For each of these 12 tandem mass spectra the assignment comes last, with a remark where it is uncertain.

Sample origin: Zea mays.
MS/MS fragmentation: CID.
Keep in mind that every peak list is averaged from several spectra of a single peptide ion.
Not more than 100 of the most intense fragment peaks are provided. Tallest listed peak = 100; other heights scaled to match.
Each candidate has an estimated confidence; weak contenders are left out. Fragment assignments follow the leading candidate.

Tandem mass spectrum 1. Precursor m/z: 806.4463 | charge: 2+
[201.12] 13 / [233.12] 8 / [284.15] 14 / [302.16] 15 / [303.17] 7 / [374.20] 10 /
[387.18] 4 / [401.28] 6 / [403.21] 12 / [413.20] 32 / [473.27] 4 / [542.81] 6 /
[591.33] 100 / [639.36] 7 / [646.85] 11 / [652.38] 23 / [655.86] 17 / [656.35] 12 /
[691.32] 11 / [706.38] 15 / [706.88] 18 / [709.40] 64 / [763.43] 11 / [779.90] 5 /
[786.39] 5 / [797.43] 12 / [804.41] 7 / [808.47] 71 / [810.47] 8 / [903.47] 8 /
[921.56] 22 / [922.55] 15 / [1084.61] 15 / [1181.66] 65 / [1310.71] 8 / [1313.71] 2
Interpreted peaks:
401.28,y3+
652.38,y5+
709.40,y6+
808.47,y7+
921.56,y8+
1084.61,y9+
542.81,y9++
1181.66,y10+
591.33,y10++
1310.71,y11+
655.86,y11++
706.38,y12++
302.16,b3+
691.32,b6+
804.41,b7+
903.47,b8+
646.85,y11-H2O++
284.15,b3-H2O+
413.20,b4-H2O+
786.39,b7-H2O+
797.43,parent-H2O++
374.20,internal-PYI
473.27,internal-PYIV
303.17,b3+ 13C
656.35,y11++ 13C
706.88,y12++ 13C
922.55,y8+ 13C
Candidate peptides:
1. SLTEPYIVGHNLLR	0.99

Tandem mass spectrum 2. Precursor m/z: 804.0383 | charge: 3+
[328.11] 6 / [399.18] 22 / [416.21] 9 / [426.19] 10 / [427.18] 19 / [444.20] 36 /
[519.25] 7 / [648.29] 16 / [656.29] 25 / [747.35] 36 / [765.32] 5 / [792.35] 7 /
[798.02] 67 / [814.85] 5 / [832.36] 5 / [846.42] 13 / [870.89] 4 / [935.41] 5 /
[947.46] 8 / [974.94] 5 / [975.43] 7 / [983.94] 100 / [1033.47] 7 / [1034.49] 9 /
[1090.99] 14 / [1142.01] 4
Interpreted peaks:
519.25,y4+
648.29,y5+
747.35,y6+
846.42,y7+
947.46,y8+
1034.49,y9+
870.89,y15++
935.41,y16++
983.94,y17++
1033.47,y18++
1090.99,y19++
444.20,b4+
832.36,b15++
974.94,y17-H2O++
975.43,y17-NH3++
328.11,b3-NH3+
426.19,b4-H2O+
427.18,b4-NH3+
416.21,a4+
798.02,parent-H2O+++
Candidate peptides:
1. QTDVPEEDKYGNSTVVENTER	0.99

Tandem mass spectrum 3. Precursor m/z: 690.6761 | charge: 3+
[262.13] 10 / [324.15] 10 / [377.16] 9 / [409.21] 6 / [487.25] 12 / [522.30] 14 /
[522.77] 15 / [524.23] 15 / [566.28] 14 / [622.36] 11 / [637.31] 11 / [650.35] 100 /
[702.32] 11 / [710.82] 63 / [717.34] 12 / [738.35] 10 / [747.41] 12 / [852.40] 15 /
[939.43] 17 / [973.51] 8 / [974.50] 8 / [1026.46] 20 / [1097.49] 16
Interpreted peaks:
262.13,y2+
377.16,y3+
524.23,y4+
637.31,y5+
738.35,y6+
852.40,y7+
939.43,y8+
1026.46,y9+
1097.49,y10+
710.82,y13++
409.21,b4+
522.30,b5+
650.35,b6+
747.41,b7+
973.51,b9+
487.25,b9++
522.77,b10++
566.28,b11++
717.34,b14++
702.32,y13-NH3++
622.36,a6+
324.15,internal-PPE
974.50,b9+ 13C
Candidate peptides:
1. TLHGLQPPEASSNTLFN[Deamidated]DK	0.99

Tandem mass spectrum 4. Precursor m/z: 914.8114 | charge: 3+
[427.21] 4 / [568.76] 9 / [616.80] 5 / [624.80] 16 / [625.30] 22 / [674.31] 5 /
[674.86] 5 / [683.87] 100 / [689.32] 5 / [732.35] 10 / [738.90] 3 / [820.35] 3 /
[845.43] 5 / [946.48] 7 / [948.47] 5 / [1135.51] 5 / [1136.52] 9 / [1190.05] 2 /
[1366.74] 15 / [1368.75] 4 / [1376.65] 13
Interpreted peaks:
732.35,y6+
845.43,y7+
946.48,y8+
1366.74,y12+
683.87,y12++
1135.51,b10+
1376.65,b12+
674.86,y12-H2O++
738.90,y13-H2O++
Candidate peptides:
1. QAVIEYSTENLQPPILTIEDAIER	0.60

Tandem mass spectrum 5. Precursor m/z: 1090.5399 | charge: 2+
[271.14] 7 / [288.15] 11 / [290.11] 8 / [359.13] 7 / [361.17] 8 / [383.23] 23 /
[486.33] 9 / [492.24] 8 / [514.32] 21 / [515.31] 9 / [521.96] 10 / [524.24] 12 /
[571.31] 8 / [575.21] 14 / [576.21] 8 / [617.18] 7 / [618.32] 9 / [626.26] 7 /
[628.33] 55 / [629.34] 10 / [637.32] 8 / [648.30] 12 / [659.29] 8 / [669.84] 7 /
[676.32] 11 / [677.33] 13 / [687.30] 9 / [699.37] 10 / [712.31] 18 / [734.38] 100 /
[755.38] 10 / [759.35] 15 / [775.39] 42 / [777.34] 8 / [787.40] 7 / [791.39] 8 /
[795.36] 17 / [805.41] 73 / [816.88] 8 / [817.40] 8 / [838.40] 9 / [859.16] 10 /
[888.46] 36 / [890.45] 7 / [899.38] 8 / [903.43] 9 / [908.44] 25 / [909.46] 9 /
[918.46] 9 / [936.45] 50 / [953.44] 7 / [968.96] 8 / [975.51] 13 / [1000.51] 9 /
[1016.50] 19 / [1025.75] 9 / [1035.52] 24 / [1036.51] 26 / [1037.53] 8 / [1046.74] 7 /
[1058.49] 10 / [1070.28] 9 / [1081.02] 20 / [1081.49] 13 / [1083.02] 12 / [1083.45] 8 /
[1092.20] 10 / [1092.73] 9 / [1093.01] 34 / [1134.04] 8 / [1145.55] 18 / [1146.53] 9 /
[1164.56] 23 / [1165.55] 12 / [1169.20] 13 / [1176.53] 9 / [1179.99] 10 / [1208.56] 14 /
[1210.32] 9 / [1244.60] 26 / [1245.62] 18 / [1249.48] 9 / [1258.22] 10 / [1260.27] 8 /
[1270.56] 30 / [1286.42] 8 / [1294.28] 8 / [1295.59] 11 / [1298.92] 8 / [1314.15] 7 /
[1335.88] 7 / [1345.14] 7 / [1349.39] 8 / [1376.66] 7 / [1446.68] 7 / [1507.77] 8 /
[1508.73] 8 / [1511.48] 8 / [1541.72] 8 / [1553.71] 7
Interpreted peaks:
524.24,y4+
637.32,y5+
734.38,y6+
805.41,y7+
936.45,y8+
1035.52,y9+
1164.56,y10+
288.15,b3+
514.32,b5+
629.34,b6+
903.43,b8+
1016.50,b9+
1145.55,b10+
1244.60,b11+
1446.68,b13+
787.40,y7-H2O+
918.46,y8-H2O+
1146.53,y10-H2O+
383.23,b4-H2O+
1036.51,y9+ 13C
1165.55,y10+ 13C
1245.62,b11+ 13C
Candidate peptides:
1. SLSIIDC[Carbamidomethyl]NIEVMAPIDSFR	0.99

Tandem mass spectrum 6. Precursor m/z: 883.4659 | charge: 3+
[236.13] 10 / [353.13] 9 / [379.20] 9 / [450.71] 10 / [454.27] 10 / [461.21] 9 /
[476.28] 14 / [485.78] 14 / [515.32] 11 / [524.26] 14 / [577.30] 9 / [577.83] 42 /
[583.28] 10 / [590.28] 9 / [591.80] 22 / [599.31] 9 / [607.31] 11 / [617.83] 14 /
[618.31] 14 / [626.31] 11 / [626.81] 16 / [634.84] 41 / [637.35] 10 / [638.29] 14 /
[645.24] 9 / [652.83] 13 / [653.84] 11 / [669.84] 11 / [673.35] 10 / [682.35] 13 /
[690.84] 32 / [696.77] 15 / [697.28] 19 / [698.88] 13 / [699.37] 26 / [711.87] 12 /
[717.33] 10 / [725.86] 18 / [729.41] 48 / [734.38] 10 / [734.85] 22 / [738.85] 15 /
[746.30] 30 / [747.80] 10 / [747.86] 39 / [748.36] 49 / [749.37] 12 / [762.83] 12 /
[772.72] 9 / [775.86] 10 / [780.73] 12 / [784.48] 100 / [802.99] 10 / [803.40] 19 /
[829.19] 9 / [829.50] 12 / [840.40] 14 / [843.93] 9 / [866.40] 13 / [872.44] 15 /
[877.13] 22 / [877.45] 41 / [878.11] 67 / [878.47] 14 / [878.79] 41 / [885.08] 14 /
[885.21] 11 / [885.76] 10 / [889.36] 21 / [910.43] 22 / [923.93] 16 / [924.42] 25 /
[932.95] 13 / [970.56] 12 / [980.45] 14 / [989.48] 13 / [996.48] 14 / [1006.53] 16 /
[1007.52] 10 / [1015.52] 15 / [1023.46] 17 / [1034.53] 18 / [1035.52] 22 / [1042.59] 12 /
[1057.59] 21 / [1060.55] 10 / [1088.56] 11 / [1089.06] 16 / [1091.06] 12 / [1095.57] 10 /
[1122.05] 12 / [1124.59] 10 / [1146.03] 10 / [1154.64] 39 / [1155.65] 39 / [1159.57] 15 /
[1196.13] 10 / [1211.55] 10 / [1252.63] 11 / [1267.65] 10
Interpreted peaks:
784.48,y8+
970.56,y9+
485.78,y9++
1057.59,y10+
1154.64,y11+
577.83,y11++
634.84,y12++
698.88,y13++
734.38,y14++
1196.13,y22++
607.31,b5+
461.21,b8++
1034.53,b9+
1252.63,b11+
626.81,b11++
690.84,b12++
747.86,b13++
932.95,b16++
590.28,b5-NH3+
618.31,b11-NH3++
738.85,b13-H2O++
923.93,b16-H2O++
924.42,b16-NH3++
1006.53,a9+
877.45,parent-H2O+++
748.36,b13++ 13C
1007.52,a9+ 13C
1035.52,b9+ 13C
1155.65,y11+ 13C
Candidate peptides:
1. QELVHAN[Deamidated]QIFAQNPSWPVIAVTGK	0.50
2. QELVHANQ[Deamidated]IFAQNPSWPVIAVTGK	0.25
3. Q[Deamidated]ELVHANQIFAQNPSWPVIAVTGK	0.10
Too few site-determining ions to place the modification firmly.

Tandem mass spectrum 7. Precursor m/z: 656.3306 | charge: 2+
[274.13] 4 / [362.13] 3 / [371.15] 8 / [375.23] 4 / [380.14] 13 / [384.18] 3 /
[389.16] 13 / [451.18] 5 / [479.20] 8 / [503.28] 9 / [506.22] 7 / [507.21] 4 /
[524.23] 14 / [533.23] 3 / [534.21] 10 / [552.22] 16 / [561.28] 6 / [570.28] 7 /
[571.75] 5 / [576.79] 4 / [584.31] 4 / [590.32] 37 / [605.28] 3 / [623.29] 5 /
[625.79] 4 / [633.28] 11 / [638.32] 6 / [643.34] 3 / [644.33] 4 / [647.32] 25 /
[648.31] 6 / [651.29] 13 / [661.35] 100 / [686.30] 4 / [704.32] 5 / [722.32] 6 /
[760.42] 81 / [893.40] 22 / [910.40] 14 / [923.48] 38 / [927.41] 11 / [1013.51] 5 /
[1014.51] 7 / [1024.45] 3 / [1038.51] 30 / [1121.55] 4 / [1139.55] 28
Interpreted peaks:
375.23,y3+
503.28,y4+
590.32,y5+
661.35,y6+
760.42,y7+
923.48,y8+
1038.51,y9+
1139.55,y10+
570.28,y10++
274.13,b3+
389.16,b4+
552.22,b5+
651.29,b6+
722.32,b7+
1024.45,b10+
643.34,y6-H2O+
644.33,y6-NH3+
1121.55,y10-H2O+
561.28,y10-H2O++
371.15,b4-H2O+
534.21,b5-H2O+
633.28,b6-H2O+
704.32,b7-H2O+
524.23,a5+
623.29,a6+
647.32,parent-H2O++
362.13,internal-TDY-H2O
380.14,internal-TDY
451.18,internal-ATDY
479.20,internal-TDYV
Candidate peptides:
1. TATDYVASQSIR	0.99

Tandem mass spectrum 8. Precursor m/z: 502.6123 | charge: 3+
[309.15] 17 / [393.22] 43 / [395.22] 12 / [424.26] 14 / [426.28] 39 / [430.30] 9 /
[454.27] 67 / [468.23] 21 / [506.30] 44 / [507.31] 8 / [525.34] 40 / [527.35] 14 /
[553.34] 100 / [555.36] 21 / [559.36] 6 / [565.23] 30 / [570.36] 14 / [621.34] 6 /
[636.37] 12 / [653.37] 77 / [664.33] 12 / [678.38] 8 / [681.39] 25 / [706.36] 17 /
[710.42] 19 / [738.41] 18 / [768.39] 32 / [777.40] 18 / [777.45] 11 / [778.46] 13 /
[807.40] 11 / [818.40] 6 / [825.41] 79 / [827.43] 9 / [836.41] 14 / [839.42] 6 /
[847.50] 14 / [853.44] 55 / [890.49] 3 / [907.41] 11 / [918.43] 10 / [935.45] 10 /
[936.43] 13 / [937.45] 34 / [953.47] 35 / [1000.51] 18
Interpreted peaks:
393.22,y3+
506.30,y4+
653.37,y5+
768.39,y6+
825.41,y7+
953.47,y8+
454.27,b4+
553.34,b5+
681.39,b6+
738.41,b7+
853.44,b8+
1000.51,b9+
807.40,y7-H2O+
935.45,y8-H2O+
936.43,y8-NH3+
468.23,y8-H2O++
836.41,b8-NH3+
426.28,a4+
525.34,a5+
710.42,a7+
507.31,y4+ 13C
Candidate peptides:
1. RPSLVQGDFIFAR	0.99

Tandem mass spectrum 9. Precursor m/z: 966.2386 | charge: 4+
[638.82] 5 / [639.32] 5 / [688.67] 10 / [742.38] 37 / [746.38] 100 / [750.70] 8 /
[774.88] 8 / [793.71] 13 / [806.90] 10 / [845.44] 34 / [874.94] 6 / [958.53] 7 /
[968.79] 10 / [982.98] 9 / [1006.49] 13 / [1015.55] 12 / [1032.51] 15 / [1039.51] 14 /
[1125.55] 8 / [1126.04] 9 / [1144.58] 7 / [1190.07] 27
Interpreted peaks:
746.38,y6+
845.44,y7+
958.53,y8+
1015.55,y9+
1144.58,y10+
742.38,y13++
806.90,y14++
774.88,b14++
874.94,b16++
982.98,b18++
1032.51,b19++
688.67,b19+++
1125.55,b20++
750.70,b20+++
1190.07,b21++
793.71,b21+++
968.79,b26+++
1006.49,b27+++
1039.51,b28+++
639.32,internal-PIEEGL
1126.04,b20++ 13C
Candidate peptides:
1. RAPELHQDTNISSVSITDVWEPIEEGLVPLEMTR	0.90

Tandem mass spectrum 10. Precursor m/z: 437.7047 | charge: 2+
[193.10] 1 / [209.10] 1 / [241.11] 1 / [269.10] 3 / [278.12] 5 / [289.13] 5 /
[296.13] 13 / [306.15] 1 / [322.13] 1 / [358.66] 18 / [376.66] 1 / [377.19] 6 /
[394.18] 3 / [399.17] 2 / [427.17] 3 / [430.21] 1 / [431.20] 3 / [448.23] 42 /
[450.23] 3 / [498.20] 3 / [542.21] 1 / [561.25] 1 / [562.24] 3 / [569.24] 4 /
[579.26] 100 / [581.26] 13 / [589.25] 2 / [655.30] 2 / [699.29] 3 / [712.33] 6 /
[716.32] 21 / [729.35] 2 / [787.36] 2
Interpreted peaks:
306.15,y2+
377.19,y3+
448.23,y4+
579.26,y5+
716.32,y6+
358.66,y6++
787.36,y7+
394.18,y7++
296.13,b3+
427.17,b4+
498.20,b5+
569.24,b6+
289.13,y2-NH3+
431.20,y4-NH3+
562.24,y5-NH3+
699.29,y6-NH3+
278.12,b3-H2O+
399.17,a4+
209.10,internal-AH
241.11,internal-HM-CO
269.10,internal-HM
Candidate peptides:
1. SAHMAAMR	0.99

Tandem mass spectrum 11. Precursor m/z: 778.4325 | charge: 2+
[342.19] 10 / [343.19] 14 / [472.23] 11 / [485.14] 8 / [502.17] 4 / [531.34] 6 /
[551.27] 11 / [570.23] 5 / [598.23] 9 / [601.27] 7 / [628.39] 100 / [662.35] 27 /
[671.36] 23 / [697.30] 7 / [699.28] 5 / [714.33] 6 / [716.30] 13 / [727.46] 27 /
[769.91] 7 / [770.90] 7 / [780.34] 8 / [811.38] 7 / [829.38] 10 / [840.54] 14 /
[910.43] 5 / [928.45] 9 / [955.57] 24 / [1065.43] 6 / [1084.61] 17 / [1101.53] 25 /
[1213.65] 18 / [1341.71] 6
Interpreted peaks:
531.34,y5+
628.39,y6+
727.46,y7+
840.54,y8+
955.57,y9+
1084.61,y10+
1213.65,y11+
1341.71,y12+
671.36,y12++
343.19,b3+
472.23,b4+
601.27,b5+
716.30,b6+
829.38,b7+
928.45,b8+
662.35,y12-H2O++
699.28,b6-NH3+
811.38,b7-H2O+
910.43,b8-H2O+
769.91,parent-NH3++
502.17,internal-QEED
Candidate peptides:
1. TLQEEDLVPSALLK	0.99

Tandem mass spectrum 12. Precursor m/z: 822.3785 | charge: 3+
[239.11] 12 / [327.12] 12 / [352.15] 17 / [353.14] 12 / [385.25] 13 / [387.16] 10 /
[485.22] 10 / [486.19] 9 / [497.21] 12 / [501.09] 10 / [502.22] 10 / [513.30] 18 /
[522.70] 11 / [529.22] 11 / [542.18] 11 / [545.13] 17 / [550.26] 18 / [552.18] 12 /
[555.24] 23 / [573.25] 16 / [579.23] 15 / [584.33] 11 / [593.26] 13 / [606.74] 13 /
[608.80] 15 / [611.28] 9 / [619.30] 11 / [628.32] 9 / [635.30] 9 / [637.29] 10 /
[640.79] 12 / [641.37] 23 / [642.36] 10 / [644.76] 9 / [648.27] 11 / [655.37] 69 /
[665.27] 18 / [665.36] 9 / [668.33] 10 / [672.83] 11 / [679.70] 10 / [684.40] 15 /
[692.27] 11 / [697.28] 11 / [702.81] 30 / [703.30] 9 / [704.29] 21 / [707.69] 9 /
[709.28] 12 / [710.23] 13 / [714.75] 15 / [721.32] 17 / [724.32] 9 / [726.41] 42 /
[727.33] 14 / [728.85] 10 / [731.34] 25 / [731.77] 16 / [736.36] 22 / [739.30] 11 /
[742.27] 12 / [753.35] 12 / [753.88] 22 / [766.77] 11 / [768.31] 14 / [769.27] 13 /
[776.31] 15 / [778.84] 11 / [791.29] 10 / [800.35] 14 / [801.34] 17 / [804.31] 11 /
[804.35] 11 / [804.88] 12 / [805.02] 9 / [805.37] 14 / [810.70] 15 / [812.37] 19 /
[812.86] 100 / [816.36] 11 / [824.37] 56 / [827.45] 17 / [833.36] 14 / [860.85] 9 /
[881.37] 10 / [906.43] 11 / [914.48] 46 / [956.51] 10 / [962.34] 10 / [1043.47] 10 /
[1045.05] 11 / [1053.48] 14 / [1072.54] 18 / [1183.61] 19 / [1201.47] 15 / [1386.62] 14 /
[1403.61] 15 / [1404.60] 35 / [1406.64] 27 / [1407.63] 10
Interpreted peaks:
584.33,y6+
655.37,y7+
726.41,y8+
827.45,y9+
914.48,y10+
1072.54,y12+
608.80,y14++
637.29,y15++
731.34,y17++
881.37,y20++
502.22,b5+
573.25,b6+
704.29,b7+
628.32,y15-H2O++
327.12,b3-NH3+
555.24,b6-H2O+
816.36,parent-H2O+++
Candidate peptides:
1. QSQSAAMQN[Deamidated]GTSGGSSASTAAPVSGPK	0.80
2. QSQSAAMQ[Deamidated]NGTSGGSSASTAAPVSGPK	0.05
Too few site-determining ions to place the modification firmly.